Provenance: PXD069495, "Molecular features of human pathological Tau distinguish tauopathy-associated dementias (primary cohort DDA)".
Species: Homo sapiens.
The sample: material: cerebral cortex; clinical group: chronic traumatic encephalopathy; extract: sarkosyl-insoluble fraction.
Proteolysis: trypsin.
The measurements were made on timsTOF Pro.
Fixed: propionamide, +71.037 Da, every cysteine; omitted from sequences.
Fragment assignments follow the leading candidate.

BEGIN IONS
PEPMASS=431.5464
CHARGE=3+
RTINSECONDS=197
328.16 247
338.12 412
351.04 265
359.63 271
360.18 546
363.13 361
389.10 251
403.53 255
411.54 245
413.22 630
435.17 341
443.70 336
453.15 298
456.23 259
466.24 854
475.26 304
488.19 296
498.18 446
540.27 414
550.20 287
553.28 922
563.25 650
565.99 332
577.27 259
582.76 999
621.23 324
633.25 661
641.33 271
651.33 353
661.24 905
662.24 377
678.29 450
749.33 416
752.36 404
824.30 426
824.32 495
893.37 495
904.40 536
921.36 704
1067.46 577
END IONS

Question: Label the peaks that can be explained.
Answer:
443.70,b7^2
582.76,y9^2
678.29,b5
749.33,b6
904.40,y7
1067.46,y8

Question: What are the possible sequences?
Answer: KPYCN[Deamidated]AHYPK
Conf.: 95%

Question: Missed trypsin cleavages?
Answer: No.

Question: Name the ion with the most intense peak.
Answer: m/z 582.76 is assigned as y9^2, that is, the last 9 residues (PYCNAHYPK), charge 2+.